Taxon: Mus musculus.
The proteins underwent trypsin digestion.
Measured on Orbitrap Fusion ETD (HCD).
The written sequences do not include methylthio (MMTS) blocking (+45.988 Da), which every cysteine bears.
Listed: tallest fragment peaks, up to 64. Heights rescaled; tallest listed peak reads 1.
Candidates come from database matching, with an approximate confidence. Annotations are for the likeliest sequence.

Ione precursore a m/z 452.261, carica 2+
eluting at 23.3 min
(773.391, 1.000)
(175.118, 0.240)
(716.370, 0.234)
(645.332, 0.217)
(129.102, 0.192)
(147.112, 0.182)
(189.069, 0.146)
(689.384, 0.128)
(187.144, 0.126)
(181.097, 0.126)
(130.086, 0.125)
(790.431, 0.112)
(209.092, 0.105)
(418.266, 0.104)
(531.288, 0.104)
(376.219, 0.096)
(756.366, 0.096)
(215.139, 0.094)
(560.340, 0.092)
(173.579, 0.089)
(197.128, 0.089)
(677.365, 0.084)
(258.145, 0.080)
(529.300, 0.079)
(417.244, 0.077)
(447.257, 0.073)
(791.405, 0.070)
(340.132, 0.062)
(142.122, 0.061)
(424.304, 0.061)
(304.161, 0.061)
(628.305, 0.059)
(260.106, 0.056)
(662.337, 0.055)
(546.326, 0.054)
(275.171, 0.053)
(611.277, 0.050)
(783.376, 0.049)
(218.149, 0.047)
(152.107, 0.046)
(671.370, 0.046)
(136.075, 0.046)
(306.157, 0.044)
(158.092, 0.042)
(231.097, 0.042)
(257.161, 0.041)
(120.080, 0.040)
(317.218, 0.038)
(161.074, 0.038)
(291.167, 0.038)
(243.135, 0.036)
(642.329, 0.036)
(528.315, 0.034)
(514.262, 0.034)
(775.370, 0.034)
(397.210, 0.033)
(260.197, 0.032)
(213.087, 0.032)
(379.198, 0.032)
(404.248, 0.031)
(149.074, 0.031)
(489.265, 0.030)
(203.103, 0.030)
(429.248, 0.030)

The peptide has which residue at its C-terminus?
Lysine [K].

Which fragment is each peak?
y1-H2O (129.102), y1 (147.112), y6 (689.384), a2 (187.144), y1-NH3 (130.086), y7 (790.431), y3 (376.219), b2 (215.139), y5 (560.340), b2-H2O (197.128), y2-NH3 (258.145), y4 (447.257), y2 (275.171), y6-H2O (671.370), internal-TE (231.097), y2-H2O (257.161), internal-EL (243.135), internal-TE-H2O (213.087), internal-TE-CO (203.103), y4-H2O (429.248)

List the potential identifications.
LTELATQK
Chance of being right: 99%

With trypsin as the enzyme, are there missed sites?
No missed sites.

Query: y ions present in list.
y1, y2, y3, y4, y5, y6 and y7.

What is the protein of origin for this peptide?
Odorant-binding protein 1b (Obp1b, A2AEP0), residues 146 to 153 (other genes whose proteins hold it: 1).